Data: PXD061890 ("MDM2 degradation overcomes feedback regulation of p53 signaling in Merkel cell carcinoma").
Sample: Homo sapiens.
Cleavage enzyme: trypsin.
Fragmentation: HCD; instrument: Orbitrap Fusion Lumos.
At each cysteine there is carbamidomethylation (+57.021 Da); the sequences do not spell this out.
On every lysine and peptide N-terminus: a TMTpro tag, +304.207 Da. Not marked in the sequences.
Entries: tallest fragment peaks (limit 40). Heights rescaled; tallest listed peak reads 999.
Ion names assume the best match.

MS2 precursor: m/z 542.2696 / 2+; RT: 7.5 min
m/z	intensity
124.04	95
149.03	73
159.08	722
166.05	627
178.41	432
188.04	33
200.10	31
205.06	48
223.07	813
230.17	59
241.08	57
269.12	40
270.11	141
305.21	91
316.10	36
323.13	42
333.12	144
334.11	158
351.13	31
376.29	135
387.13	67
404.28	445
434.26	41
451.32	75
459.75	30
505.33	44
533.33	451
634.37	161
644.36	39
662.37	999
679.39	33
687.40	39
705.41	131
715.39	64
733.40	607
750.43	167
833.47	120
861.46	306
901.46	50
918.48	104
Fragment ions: y1 at 166.05; y2 at 223.07; y3 at 351.13; b1 at 404.28; b2 at 533.33; b3 at 662.37; b4 at 733.40; b5 at 861.46; b6 at 918.48; y2-64 at 159.08; y2-18 at 205.06; y3-18 at 333.12; y3-17 at 334.11; b3-18 at 644.36; b4-18 at 715.39; b6-17 at 901.46; a1 at 376.29; a2 at 505.33; a3 at 634.37; a4 at 705.41; a5 at 833.47; internal AQ at 200.10; intact tag at 305.21
Putative peptide: VEEAQGM[Oxidation]
ID confidence: firm
Modified residues: oxidation on M7
Calculated mass: 1082.5239 Da
Precursor mass error: +0.7 ppm
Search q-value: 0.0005
Protein match: Luc7-like protein 3 (LUC7L3, O95232)
Residues: 152-158
Species: Homo sapiens
Measured neutral mass: 1082.525 Da